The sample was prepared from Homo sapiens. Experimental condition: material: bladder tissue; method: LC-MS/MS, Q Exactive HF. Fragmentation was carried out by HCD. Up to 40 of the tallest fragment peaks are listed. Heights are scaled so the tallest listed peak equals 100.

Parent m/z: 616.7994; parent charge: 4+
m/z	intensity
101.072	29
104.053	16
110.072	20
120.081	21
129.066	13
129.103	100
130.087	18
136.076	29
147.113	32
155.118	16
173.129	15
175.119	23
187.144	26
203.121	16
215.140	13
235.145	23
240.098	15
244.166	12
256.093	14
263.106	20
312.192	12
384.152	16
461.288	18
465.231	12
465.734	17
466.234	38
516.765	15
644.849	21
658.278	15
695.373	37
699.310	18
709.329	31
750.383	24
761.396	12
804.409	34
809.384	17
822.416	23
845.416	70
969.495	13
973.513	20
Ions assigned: y1 = 147.113, y3 = 461.288, y7 = 845.416, y8 = 973.513, y11^2+ = 644.849, y12^2+ = 695.373, y14^2+ = 804.409, b6 = 658.278, y1-H2O = 129.103, y1-NH3 = 130.087, b3-H2O = 256.093, b4-H2O = 384.152, PGDDWK internal = 699.310, immonium Q = 101.072, immonium M = 104.053
Putative IDs: {"N[Deamidated]GTQQQAQSMTTTIKPGDDWKK": "85%"}
Monoisotopic mass: 2463.1700 Da; Matched intensity: 49%; Backbone bonds with an ion: 8 of 21; From protein: Probable ATP-dependent RNA helicase DDX6 (DDX6, P26196); Position in protein: 53-74; Protein's organism: Homo sapiens